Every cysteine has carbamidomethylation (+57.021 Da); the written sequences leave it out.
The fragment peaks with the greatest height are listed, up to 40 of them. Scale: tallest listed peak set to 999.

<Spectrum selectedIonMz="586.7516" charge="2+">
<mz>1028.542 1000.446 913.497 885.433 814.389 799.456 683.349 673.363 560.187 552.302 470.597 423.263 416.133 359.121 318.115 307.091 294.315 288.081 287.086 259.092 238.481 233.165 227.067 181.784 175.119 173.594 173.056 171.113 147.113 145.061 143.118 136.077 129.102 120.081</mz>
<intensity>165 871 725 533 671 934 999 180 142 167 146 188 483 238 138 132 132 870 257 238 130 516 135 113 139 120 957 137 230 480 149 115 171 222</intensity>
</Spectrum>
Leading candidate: [+43.0058]-EDAMMEYLK
Reliability: probable, 90%
PTMs: carbamylation on the N-terminus
Theoretical neutral mass: 1171.4889 Da
Mass error: -0.3 ppm
Share of listed intensity explained: 56%
Observed mass: 1171.489 Da
Order not shown by the fragments: Y7-L8
Peaks accounted for:
ion	m/z
y1-H2O	129.102
immonium Y	136.077
a1	145.061
y1	147.113
b1	173.056
b2	288.081
DAM internal	318.115
b3	359.121
y3	423.263
y4	552.302
y5	683.349
y6	814.389
y7	885.433
y8	1000.446

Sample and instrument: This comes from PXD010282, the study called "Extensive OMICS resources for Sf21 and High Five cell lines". Species in the dataset: Spodoptera frugiperda and Trichoplusia ni. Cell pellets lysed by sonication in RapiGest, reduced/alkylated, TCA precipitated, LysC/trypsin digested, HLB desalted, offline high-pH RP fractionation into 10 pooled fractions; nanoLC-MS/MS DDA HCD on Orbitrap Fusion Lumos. Sample details: strain: High Five; material: cells; extract: tryptic peptides, high pH reversed-phase prefractionated; method: MaxQuant Andromeda peak list, HCD FTMS. Protease for the digest: trypsin. These are deconvoluted peaks, so an ion of higher charge, the precursor included, can appear at its 1+ m/z.